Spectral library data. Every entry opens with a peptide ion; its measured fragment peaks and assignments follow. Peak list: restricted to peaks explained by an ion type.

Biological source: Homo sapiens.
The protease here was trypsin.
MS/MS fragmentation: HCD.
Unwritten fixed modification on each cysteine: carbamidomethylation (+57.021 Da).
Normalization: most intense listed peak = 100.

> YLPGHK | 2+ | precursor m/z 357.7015
110.07  28 = imm H; 129.10  7 = y1-H2O+; 130.09  1 = y1-NH3+;
136.08  100 = imm Y; 147.11  4 = y1+; 195.09  9 = int. GH;
219.63  4 = y4++; 249.16  90 = a2+; 266.16  17 = y2-H2O+;
277.16  7 = b2+; 284.17  14 = y2+; 292.14  26 = int. PGH;
323.18  3 = y3-H2O+; 341.20  9 = y3+; 420.24  21 = y4-H2O+;
438.25  70 = y4+; 551.34  1 = y5+
Confidence: confident, 99%

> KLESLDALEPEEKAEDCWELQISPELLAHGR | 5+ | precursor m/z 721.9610
101.07  12 = imm Q; 102.06  41 = imm E; 159.09  87 = imm W;
199.11  9 = int. EP-CO; 214.16  10 = int. LQ-CO; 215.14  7 = int. LE-CO;
225.12  8 = int. LE-H2O; 227.10  14 = int. EP; 232.14  11 = y2+;
242.15  35 = int. LQ; 243.13  11 = int. LE; 300.16  4 = int. LDA;
316.13  4 = int. WE; 355.23  4 = int. LQI; 369.20  23 = y3+;
371.19  58 = int. ELQ; 440.24  32 = y4+; 446.75  57 = y8++;
490.27  41 = y9++; 546.81  23 = y10++; 553.32  26 = y5+;
557.27  100 = int. WELQ; 571.34  8 = b5+; 601.83  19 = y11-H2O++;
602.33  38 = y11-NH3++; 610.84  18 = y11++; 666.41  14 = y6+;
667.39  33 = y12++; 686.37  26 = b6+; 731.90  16 = y13++;
739.39  9 = b7-H2O+; 757.41  75 = b7+; 795.45  5 = y7+;
869.75  19 = y22+++; 870.09  35 = y22+++ M+1; 892.50  86 = y8+;
899.43  18 = b16++; 979.53  82 = y9+; 999.54  55 = b9+;
1092.62  29 = y10+; 1137.01  14 = b19++; 1220.68  4 = y11+
Confidence: confident, 99%

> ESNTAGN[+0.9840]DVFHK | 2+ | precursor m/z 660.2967
110.07  50 = imm H; 129.10  100 = y1-H2O+; 130.09  16 = y1-NH3+;
147.11  41 = y1+; 189.09  19 = a2+; 199.07  28 = b2-H2O+;
217.08  21 = b2+; 266.16  25 = y2-H2O+; 284.17  67 = y2+;
313.12  18 = b3-H2O+; 331.13  12 = b3+; 387.15  10 = int. GN[+0.9840]DV;
414.16  28 = b4-H2O+; 431.24  34 = y3+; 432.17  14 = b4+;
530.31  25 = y4+; 645.33  24 = y5+; 760.37  16 = y6+;
799.38  11 = y7-H2O+; 817.38  63 = y7+; 888.42  45 = y8+;
989.48  7 = y9+
Confidence: confident, 99%

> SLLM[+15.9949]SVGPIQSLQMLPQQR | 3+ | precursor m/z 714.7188
159.11  8 = int. SV-CO; 173.13  11 = a2+; 175.12  14 = y1+;
183.15  3 = int. PI-CO; 187.11  2 = int. SV; 201.12  17 = b2+;
211.14  3 = int. PI; 242.15  3 = int. IQ; 261.12  7 = int. LM[+15.9949];
264.65  16 = y4++; 286.15  26 = y2-NH3+; 303.18  3 = y2+;
314.21  8 = b3+; 329.18  3 = int. IQS; 339.20  2 = int. PIQ;
396.22  6 = int. GPIQ; 442.23  2 = y7-NH3++; 457.24  3 = int. QSLQ;
461.24  10 = b4+; 511.27  6 = y4-NH3+; 528.29  100 = y4+;
619.35  2 = a6+; 629.33  13 = b6-H2O+; 641.37  32 = y5+;
647.34  11 = b6+; 704.37  9 = b7+; 748.40  7 = y13++;
772.41  42 = y6+; 883.44  8 = y7-NH3+; 896.50  2 = b9-H2O+;
900.47  45 = y7+; 1013.55  7 = y8+; 1100.58  13 = y9+;
1111.57  4 = b11-H2O+; 1228.66  3 = y10+
Confidence: confident, 99%

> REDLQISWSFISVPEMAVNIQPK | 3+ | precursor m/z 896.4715
120.08  52 = imm F; 129.10  10 = y1-H2O+; 130.09  5 = y1-NH3+;
147.11  8 = y1+; 159.09  33 = imm W; 183.11  5 = int. IS-H2O;
199.11  26 = int. PE-CO; 200.14  4 = int. NI-CO; 201.12  6 = int. IS;
207.11  18 = int. SF-CO; 214.12  5 = int. VN; 226.16  12 = y2-H2O+;
227.10  44 = int. PE; 228.14  4 = int. NI; 235.11  12 = int. SF;
242.15  5 = int. LQ; 244.17  49 = y2+; 246.12  5 = int. SW-CO;
256.11  8 = int. SW-H2O; 274.12  9 = int. SW; 285.16  5 = int. AVN;
330.18  21 = int. SFI-H2O; 348.19  4 = int. SFI; 354.22  21 = y3-H2O+;
355.20  25 = y3-NH3+; 358.14  19 = int. PEM; 372.23  15 = y3+;
378.21  5 = b6++; 398.24  5 = int. AVNI; 401.18  17 = b3+;
412.72  6 = b7-H2O++; 421.72  15 = b7++; 429.18  14 = int. PEMA;
485.31  8 = y4+; 505.76  14 = b8-H2O++; 514.27  11 = b4+;
528.25  10 = int. PEMAV; 549.27  12 = b9-H2O++; 558.28  9 = b9++;
563.80  28 = y10++; 582.33  6 = y5-NH3+; 599.36  27 = y5+;
622.81  7 = b10-H2O++; 642.32  46 = b5+; 698.42  20 = y6+;
722.87  4 = b12-H2O++; 727.41  22 = a6+; 755.41  67 = b6+;
769.46  21 = y7+; 824.43  19 = b7-H2O+; 842.44  27 = b7+;
900.50  35 = y8+; 923.49  3 = y16++; 986.50  5 = b17-H2O++;
1000.52  6 = a8+; 1028.52  28 = b8+; 1087.56  4 = a9+;
1097.54  45 = b9-H2O+; 1109.58  5 = y10-NH3+; 1115.55  35 = b9+;
1126.60  100 = y10+; 1234.63  6 = a10+; 1262.62  27 = b10+;
1312.70  7 = y12+; 1375.71  4 = b11+; 1444.73  18 = b12-H2O+;
1533.81  7 = a13+; 1561.80  9 = b13+
Confidence: confident, 99%

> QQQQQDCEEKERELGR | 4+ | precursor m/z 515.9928
101.07  51 = a1+; 102.06  26 = imm E; 133.04  20 = imm C(cam);
175.12  31 = y1+; 232.14  11 = y2+; 239.11  28 = b2-H2O+;
240.10  93 = b2-NH3+; 257.12  41 = b2+; 315.69  12 = y5++;
345.23  13 = y3+; 367.17  25 = b3-H2O+; 368.15  33 = b3-NH3+;
380.21  14 = y6++; 385.18  16 = b3+; 435.88  45 = y10+++;
444.26  27 = y7++; 474.22  35 = y11+++; 495.23  23 = b4-H2O+;
496.22  13 = b4-NH3+; 508.78  61 = y8++; 511.49  68 = precursor-H2O++++;
559.60  11 = y13+++; 564.30  15 = y9-H2O++; 573.30  65 = y9++;
602.28  15 = y14+++; 623.29  11 = b5-H2O+; 644.80  18 = y10-NH3++;
653.31  95 = y10++; 702.32  21 = y11-NH3++; 710.83  100 = y11++;
738.32  10 = b6-H2O+; 766.34  27 = y12-NH3++; 774.86  31 = y12++
Confidence: confident, 99%